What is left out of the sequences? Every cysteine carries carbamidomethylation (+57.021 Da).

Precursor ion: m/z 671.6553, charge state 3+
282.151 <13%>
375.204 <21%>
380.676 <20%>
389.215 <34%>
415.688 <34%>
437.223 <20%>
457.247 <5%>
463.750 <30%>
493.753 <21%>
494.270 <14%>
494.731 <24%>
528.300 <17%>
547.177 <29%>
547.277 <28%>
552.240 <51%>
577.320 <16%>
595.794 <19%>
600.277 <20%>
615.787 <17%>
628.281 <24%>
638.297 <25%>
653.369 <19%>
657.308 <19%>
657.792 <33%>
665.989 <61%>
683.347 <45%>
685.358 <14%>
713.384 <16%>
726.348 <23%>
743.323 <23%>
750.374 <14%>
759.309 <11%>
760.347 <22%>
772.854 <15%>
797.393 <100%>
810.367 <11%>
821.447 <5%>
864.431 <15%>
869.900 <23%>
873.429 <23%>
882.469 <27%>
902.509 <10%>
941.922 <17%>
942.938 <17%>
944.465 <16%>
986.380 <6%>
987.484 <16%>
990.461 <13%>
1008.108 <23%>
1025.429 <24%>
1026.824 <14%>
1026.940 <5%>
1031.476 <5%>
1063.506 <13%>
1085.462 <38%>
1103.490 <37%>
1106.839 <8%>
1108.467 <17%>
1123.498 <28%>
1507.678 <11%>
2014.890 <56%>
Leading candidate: KKDASDDLDDLNFFNQK (prob. 0.99)
Modified residues: none
Chemical formula: C87H133N23O32
Monoisotopic mass: 2011.9487 Da
Intensity explained: 45%
Bonds covered: 9 of 16
Stretches of unproven order: K2-D7, Q16-K17
Matched peaks: 375.204 [int. LNF], 380.676 [b7++], 389.215 [y3], 437.223 [b8++], 494.731 [b9++], 552.240 [b10++], 600.277 [b11-NH3++], 657.308 [b12-NH3++], 665.989 [parent-NH3+++], 683.347 [y5], 743.323 [b7-NH3], 760.347 [b7], 797.393 [y6], 869.900 [b15++], 873.429 [b8], 942.938 [y16++], 1085.462 [b10-H2O], 1103.490 [b10], 1123.498 [y9-NH3]

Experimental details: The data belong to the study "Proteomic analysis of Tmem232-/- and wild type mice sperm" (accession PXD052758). Organism(s): Mus musculus. Sample conditions: material: sperm from caudal epididymis; time: 8 weeks old; multiplexed genotypes: Tmem232 knockout and wild type. Proteins were cut into peptides with trypsin. Data were collected on timsTOF Pro. Fragment m/z values are singly charged equivalents where a charge could be assigned, and as recorded otherwise.